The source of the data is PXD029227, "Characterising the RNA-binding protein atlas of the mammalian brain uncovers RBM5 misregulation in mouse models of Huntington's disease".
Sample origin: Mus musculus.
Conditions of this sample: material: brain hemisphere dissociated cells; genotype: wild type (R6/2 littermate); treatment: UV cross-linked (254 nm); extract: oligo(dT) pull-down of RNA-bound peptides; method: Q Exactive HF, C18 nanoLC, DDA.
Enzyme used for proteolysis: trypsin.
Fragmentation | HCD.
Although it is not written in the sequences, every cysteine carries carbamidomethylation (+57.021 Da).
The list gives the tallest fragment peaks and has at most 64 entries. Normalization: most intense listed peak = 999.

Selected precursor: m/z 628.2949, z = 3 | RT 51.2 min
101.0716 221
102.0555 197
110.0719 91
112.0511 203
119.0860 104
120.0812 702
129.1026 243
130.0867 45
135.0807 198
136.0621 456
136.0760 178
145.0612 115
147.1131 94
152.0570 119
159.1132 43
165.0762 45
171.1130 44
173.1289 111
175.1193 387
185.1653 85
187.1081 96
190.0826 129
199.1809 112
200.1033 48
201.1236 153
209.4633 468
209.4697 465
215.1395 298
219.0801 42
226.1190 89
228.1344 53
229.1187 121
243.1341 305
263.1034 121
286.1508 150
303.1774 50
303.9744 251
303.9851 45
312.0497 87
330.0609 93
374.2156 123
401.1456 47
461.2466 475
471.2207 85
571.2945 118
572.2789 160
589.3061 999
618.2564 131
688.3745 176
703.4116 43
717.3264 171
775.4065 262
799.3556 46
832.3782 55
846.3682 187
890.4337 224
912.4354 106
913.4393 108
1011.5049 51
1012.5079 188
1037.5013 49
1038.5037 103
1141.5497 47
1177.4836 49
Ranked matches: {"N(deam)GVQAM(ox)VEFDSVQSAQR": "98%"}
Modified residues: deamidation on N1 and oxidation on M6
Chemical formula: C77H123N23O30S
Theoretical neutral mass: 1881.8527 Da
Explained intensity: 53%
Taxon: Mus musculus
Peak annotations: y1 (175.1193), y2 (303.1774), y3 (374.2156), y4 (461.2466), y5 (589.3061), y6 (688.3745), y7 (775.4065), y8 (890.4337), y9 (1037.5013), b5 (471.2207), b6 (618.2564), b7 (717.3264), b8 (846.3682), y2-NH3 (286.1508), y5-H2O (571.2945), y5-NH3 (572.2789), b11-H2O (1177.4836), a2 (145.0612), SV-CO internal (159.1132), SV internal (187.1081), QA internal (200.1033), VE-CO internal (201.1236), AM(ox) internal (219.0801), VQ internal (228.1344), VE internal (229.1187), FD internal (263.1034), immonium Q (101.0716), immonium E (102.0555), immonium F (120.0812)